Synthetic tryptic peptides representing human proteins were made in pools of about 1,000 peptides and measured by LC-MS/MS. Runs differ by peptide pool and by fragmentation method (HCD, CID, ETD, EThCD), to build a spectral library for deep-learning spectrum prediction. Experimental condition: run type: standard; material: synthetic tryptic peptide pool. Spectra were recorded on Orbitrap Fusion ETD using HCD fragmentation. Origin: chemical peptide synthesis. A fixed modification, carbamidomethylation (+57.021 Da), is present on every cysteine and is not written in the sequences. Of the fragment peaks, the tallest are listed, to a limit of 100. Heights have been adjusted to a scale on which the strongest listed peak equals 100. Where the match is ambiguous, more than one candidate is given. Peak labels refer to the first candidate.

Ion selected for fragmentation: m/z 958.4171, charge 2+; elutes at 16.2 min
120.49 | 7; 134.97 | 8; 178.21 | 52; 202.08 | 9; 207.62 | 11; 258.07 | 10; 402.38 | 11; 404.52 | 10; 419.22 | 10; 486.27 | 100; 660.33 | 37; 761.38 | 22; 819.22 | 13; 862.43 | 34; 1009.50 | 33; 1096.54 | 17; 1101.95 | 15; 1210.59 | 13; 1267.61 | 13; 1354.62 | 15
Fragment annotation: y_4 = 486.27; y_6 = 660.33; y_7 = 761.38; y_8 = 862.43; y_9 = 1009.50; y_10 = 1096.54; y_11 = 1210.59; y_12 = 1267.61; y_13 = 1354.62; int NS = 202.08
Matches:
* SGNTSDSGNSFTTSSPQNK: 99%
Share of listed intensity explained: 67% | Cleavages seen: 9 of 18 | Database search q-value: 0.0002 | Precursor neutral mass: 1914.820 Da | Termini: one end was not made by the enzyme | Order not shown by the fragments: S1-D6, P16-K19